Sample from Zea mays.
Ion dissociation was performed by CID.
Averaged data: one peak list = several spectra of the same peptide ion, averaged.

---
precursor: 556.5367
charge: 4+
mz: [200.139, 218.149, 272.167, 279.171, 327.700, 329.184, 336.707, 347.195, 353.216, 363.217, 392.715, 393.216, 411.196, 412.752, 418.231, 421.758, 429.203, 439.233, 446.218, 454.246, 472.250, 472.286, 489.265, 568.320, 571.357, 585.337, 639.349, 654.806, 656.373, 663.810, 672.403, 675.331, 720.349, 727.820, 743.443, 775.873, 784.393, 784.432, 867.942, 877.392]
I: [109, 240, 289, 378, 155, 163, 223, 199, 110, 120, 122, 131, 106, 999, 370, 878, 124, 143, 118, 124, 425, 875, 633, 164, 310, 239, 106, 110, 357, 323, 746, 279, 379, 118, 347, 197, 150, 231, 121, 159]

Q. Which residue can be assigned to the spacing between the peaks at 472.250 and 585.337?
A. Measured gap 113.087 versus residue mass 113.084: a match to leucine or isoleucine (L/I).

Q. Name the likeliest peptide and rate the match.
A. AKANSLAQLGKYTSDGEAAEAK
Probability: 0.99

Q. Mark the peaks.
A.
m/z 200.139: b(2)
m/z 218.149: y(2)
m/z 329.184: y(3)-H2O
m/z 347.195: y(3)
m/z 392.715: b(8)++
m/z 393.216: int. KYT
m/z 418.231: y(4)
m/z 454.246: b(5)-H2O
m/z 472.250: b(5)
m/z 489.265: y(5)
m/z 568.320: b(6)-NH3
m/z 585.337: b(6)
m/z 639.349: b(7)-NH3
m/z 654.806: y(13)-H2O++
m/z 656.373: b(7)
m/z 663.810: y(13)++
m/z 675.331: y(7)
m/z 720.349: y(14)++
m/z 775.873: y(15)-NH3++
m/z 784.393: y(15)++
m/z 784.432: b(8)
m/z 867.942: b(17)++
m/z 877.392: y(9)

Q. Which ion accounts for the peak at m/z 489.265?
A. m/z 489.265 is identified as y(5), representing the last 5 residues (AAEAK), charge 1+.

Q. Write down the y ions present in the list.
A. y2, y3, y4, y5, y7, y9, y13, y14 and y15.